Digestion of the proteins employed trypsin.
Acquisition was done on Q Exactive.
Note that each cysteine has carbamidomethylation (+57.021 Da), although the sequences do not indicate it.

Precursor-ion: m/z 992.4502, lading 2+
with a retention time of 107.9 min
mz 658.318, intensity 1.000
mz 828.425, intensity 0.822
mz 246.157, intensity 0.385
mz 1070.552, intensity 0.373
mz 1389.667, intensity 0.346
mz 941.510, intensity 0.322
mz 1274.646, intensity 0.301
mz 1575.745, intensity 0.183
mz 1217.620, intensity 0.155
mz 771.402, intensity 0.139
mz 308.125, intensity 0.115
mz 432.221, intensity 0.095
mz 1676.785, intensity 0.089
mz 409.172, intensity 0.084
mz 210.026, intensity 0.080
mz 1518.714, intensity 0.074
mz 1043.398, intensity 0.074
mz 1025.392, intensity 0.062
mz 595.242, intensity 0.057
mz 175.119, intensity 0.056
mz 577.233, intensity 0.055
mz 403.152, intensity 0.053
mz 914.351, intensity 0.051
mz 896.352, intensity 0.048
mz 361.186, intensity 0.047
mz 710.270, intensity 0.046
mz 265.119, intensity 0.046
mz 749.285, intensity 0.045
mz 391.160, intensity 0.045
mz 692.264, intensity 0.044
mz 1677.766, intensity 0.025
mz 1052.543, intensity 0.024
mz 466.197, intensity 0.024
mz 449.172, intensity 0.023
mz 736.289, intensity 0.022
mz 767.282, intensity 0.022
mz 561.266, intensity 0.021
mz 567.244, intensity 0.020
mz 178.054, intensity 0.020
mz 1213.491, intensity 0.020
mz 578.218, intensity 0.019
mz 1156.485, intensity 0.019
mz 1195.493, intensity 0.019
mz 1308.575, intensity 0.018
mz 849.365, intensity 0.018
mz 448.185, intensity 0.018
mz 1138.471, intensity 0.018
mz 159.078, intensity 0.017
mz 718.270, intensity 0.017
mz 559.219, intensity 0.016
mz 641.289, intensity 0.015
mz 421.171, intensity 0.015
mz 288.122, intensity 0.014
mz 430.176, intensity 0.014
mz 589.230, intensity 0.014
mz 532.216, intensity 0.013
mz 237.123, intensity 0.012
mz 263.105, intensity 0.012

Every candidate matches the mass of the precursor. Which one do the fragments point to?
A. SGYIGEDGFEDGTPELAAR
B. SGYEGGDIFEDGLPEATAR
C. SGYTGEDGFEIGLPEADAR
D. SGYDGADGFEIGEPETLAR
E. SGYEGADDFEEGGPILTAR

C
Match counts for b and y ions: 4 for A, 4 for B, 25 for C, 4 for D and 4 for E.

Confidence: very high, 99%
Peak labels:
159.078 internal TG
175.119 y1
237.123 internal YT-CO
246.157 y2
265.119 internal YT
288.122 internal TGE
308.125 b3
361.186 y3
391.160 b4-H2O
409.172 b4
432.221 y4
448.185 b5-H2O
449.172 internal EDGF
466.197 b5
561.266 y5
567.244 a6
577.233 b6-H2O
595.242 b6
641.289 y6-NH3
658.318 y6
692.264 b7-H2O
710.270 b7
749.285 b8-H2O
767.282 b8
771.402 y7
828.425 y8
896.352 b9-H2O
914.351 b9
941.510 y9
1025.392 b10-H2O
1043.398 b10
1052.543 y10-H2O
1070.552 y10
1138.471 b11-H2O
1156.485 b11
1195.493 b12-H2O
1217.620 y11
1274.646 y12
1308.575 b13-H2O
1389.667 y13
1518.714 y14
1575.745 y15
1676.785 y16